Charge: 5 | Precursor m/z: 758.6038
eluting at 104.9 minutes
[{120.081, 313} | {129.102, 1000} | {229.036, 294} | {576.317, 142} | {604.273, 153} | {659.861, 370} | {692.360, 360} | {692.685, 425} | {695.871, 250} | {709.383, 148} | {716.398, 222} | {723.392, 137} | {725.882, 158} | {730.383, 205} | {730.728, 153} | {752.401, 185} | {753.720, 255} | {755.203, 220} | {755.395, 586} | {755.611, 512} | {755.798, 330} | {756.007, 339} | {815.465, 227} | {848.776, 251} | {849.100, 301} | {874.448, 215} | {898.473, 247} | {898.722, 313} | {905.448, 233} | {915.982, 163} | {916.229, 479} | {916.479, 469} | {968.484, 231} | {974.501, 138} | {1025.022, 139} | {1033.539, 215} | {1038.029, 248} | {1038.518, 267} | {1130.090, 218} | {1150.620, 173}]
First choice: KAGADEERAETARLTSFIGAIAIGDLVKSTLGPKGMD
Reliability: 60%
Matched peaks: 120.081 -> b3-H2O 2+ | 604.273 -> y6 | 692.360 -> b20 3+ | 709.383 -> y14 2+ | 730.728 -> y22 3+ | 753.720 -> b22 3+ | 755.203 -> precursor-NH3 5+ | 848.776 -> b25 3+ | 905.448 -> y9 | 1033.539 -> y10 | 1038.029 -> b20 2+ | 1130.090 -> b22 2+

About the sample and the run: Origin (species): Homo sapiens. Conditions of this sample: material: frontal cortex; clinical group: Alzheimer's disease. Enzyme: Lys-N. The instrument in this experiment was Orbitrap Eclipse; ions were fragmented by HCD.